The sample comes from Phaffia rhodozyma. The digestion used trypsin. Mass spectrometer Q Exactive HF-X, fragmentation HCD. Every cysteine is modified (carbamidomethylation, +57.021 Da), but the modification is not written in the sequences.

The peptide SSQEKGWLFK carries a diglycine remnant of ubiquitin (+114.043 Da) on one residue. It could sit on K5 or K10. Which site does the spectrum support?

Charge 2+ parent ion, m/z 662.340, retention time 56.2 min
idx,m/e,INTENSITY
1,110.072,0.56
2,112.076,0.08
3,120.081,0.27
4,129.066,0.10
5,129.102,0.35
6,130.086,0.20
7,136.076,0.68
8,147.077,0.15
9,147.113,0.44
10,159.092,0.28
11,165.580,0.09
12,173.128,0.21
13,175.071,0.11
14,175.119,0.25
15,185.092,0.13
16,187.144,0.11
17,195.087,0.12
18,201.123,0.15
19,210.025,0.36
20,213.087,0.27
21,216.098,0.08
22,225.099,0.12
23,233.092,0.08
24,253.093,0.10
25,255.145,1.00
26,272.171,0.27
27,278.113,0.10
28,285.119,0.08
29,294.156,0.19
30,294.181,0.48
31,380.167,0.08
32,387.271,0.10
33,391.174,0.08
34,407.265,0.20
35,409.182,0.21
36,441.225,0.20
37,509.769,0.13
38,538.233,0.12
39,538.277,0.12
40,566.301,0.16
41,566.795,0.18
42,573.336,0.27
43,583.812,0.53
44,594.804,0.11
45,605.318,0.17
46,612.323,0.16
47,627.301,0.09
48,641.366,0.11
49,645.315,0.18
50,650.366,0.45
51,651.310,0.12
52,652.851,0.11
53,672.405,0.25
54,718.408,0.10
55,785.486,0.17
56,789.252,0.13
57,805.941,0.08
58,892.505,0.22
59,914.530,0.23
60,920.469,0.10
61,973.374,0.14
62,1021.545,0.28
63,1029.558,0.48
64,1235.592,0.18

y1 at 147.113, y2 at 294.181 and y5 at 650.366 can be explained by K5 but not by K10. The modification lies on K5, hence SSQEK[GG]GWLFK.

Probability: 99%
Marked peaks: y2 = 294.181, y5 = 650.366, y1 = 147.113, y1-H2O = 129.102, immonium W = 159.092, y7 = 1021.545, immonium F = 120.081, y6 = 892.505, y3 = 407.265, y1-NH3 = 130.086, y8-NH3++ = 566.795, y8-H2O++ = 566.301, a2 = 147.077, b2 = 175.071, b3-H2O = 285.119